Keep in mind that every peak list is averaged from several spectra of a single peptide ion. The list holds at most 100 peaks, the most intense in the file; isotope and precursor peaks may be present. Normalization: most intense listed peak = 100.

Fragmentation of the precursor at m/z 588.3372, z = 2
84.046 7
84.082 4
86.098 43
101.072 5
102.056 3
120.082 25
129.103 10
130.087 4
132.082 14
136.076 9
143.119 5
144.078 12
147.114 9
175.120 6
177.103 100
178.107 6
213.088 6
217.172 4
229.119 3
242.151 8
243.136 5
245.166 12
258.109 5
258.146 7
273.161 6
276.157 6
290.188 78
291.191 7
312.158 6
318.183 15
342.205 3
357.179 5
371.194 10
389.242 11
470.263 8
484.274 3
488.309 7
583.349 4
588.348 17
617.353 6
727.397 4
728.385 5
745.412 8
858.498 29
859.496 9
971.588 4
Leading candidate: [Carbamidomethyl]-FLLQEVLEK [99%]
Theoretical neutral mass: 1174.6598 Da
Explained intensity: 85%
Cleavages seen: 8 of 8
Protein match: Uncharacterized lipoprotein YajG (yajG, P0ADA5)
Species: Escherichia coli
Order not fixed by the main ion series: none
Fragment annotation: 177.103 -> a1, 290.188 -> a2, 86.098 -> imm. L/I, 858.498 -> y7, 120.082 -> imm. F, 588.348 -> precursor²⁺, 318.183 -> b2, 389.242 -> y3, 129.103 -> y1-H2O, 371.194 -> int(LQE), 147.114 -> y1, 859.496 -> y7 13C, 745.412 -> y6, 470.263 -> int(LQEV), 242.151 -> int(LQ), 291.191 -> a2 13C, 488.309 -> y4, 84.046 -> imm. E-H2O, 258.146 -> y2-H2O, 178.107 -> a1 13C, 617.353 -> y5, 276.157 -> y2, 101.072 -> imm. Q, 357.179 -> int(QEV), 258.109 -> int(QE), 243.136 -> int(LE), 728.385 -> y6-NH3, 84.082 -> imm. K-NH3, 727.397 -> y6-H2O, 130.087 -> y1-NH3, 971.588 -> y8, 342.205 -> int(EVL), 102.056 -> imm. E, 484.274 -> int(LLQE), 229.119 -> int(EV)

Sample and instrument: The sample was sourced from Escherichia coli. Peptides were fragmented with HCD.